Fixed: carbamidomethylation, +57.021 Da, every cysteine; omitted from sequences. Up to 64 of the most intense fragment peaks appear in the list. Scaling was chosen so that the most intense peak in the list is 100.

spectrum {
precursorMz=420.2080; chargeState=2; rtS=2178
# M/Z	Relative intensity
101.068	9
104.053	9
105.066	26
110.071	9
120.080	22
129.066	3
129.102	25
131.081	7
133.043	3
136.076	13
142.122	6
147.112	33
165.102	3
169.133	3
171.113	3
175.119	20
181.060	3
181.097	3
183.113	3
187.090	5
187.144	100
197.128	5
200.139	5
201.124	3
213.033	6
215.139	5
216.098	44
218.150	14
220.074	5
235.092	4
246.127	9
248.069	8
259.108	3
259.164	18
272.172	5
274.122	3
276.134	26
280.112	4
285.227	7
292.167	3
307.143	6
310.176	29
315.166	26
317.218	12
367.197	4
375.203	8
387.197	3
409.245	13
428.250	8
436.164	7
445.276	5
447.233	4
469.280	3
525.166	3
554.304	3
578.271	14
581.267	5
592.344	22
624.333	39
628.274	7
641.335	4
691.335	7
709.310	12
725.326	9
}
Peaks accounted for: 120.080 imm F, 129.102 y1-H2O+, 133.043 imm C(cam), 147.112 y1+, 200.139 y2-H2O+, 201.124 y2-NH3+, 218.150 y2+, 220.074 a2+, 248.069 b2+, 317.218 y3+, 428.250 y4-NH3+, 445.276 y4+, 592.344 y5+
Ranking: {"SCFQVAK": "confident, 99%"}
Monoisotopic mass: 838.4007 Da; Precursor error: +0.9 ppm; Share of listed intensity explained: 22%; Bonds covered: 5 of 6; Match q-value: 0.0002; Measured neutral mass: 838.401 Da

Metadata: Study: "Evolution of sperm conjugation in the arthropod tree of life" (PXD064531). Recorded for this sample: organism: Cuerna striata; material: spermatostyles (pooled from several males); extract: SDS-PAGE gel slice, in-gel tryptic digest; fraction: gel slice 3. The protein sample was treated with trypsin for digestion. MS instrument: Orbitrap Fusion Lumos.